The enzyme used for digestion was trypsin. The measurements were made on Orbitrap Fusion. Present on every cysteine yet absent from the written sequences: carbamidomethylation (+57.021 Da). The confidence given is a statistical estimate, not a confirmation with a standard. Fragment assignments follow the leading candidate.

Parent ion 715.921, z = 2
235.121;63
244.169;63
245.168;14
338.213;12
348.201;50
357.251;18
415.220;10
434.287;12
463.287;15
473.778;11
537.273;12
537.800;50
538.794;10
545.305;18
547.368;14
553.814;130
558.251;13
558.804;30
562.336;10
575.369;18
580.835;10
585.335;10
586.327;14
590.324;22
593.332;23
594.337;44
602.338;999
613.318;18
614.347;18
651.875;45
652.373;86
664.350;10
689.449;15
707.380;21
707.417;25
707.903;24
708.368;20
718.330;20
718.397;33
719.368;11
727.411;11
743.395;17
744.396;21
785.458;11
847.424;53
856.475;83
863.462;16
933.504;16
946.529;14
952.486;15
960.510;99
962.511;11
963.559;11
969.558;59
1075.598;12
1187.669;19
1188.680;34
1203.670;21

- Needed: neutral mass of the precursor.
  Taking the proton mass 1.00728 off the m/z and then multiplying by 2 gives 1429.827 Da.

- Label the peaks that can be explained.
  [(244.17, "y2"), (348.20, "internal-PHI"), (357.25, "y3"), (473.78, "b8^2+"), (537.80, "b9^2+"), (545.31, "y9-17^2+"), (547.37, "a5"), (553.81, "y9^2+"), (575.37, "b5"), (585.34, "b10-18^2+"), (590.32, "internal-PHIIE"), (593.33, "y10-18^2+"), (594.34, "b10^2+"), (602.34, "y10^2+"), (614.35, "y5"), (651.88, "y11^2+"), (707.42, "parent-17^2+"), (719.37, "internal-PHIIEE"), (743.40, "y6"), (856.48, "y7"), (946.53, "b8"), (969.56, "y8"), (1187.67, "b10"), (1203.67, "y10")]

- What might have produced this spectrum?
  #1 KVPHIIEEQIPK | 99%

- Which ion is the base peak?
  m/z 602.338 = y10^2+; the last 10 residues (PHIIEEQIPK), charge 2+.

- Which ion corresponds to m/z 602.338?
  m/z: 602.338 | Ion: y10^2+ | Description: the last 10 residues (PHIIEEQIPK), charge 2+